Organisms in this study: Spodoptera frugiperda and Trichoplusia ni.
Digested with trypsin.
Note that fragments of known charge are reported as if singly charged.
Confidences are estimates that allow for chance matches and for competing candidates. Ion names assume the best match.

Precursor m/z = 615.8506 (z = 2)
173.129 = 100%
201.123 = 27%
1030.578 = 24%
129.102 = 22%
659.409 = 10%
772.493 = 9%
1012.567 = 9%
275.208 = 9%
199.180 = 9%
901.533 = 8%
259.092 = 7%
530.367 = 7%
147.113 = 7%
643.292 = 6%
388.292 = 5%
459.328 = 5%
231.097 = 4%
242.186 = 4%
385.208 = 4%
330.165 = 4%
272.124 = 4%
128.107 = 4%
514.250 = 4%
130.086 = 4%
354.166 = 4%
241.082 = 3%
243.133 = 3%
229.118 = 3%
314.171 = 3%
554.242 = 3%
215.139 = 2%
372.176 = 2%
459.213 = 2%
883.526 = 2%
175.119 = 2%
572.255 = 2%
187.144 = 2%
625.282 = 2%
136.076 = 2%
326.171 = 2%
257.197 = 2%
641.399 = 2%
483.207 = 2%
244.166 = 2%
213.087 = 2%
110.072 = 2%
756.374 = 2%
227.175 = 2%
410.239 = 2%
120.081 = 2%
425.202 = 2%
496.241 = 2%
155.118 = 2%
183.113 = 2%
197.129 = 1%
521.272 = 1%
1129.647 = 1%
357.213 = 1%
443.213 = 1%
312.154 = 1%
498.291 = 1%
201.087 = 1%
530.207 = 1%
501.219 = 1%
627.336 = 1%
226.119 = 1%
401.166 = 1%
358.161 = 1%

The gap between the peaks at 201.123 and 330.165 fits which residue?
The separation is 129.042, consistent with glutamate (E) at residue mass 129.043.

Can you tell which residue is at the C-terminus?
K (lysine).

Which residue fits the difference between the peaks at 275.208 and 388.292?
Spacing 113.084 -> leucine or isoleucine (L/I), residue mass 113.084.

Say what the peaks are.
129.102  y1-18
130.086  y1-17
147.113  y1
173.129  a2
183.113  b2-18
201.087  EA internal
201.123  b2
215.139  EI-28 internal
229.118  VE internal
231.097  EE-28 internal
241.082  EE-18 internal
242.186  LK internal
243.133  EI internal
257.197  y2-18
259.092  EE internal
272.124  EAA internal
275.208  y2
312.154  b3-18
314.171  IEA internal
330.165  b3
354.166  EEI-18 internal
358.161  VEE internal
372.176  EEI internal
385.208  IEAA internal
388.292  y3
443.213  EIEA internal
459.213  b4
459.328  y4
501.219  EEIE internal
530.367  y5
641.399  y6-18
659.409  y6
772.493  y7
883.526  y8-18
901.533  y8
1012.567  y9-18
1030.578  y9
1129.647  y10

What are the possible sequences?
TVEEIEAALKK [firm]

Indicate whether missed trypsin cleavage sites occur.
Cleavage was missed after K10, for a total of 1.

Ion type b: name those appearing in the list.
b2, b3 and b4.

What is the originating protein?
2-hydroxyacyl-CoA lyase (LOC118271809, A0A9R0ELX8, Spodoptera frugiperda), residues 549 to 559.

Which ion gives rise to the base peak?
The peak at m/z 173.129 is assigned to a2, which represents the first 2 residues (TV), charge 1+, minus CO.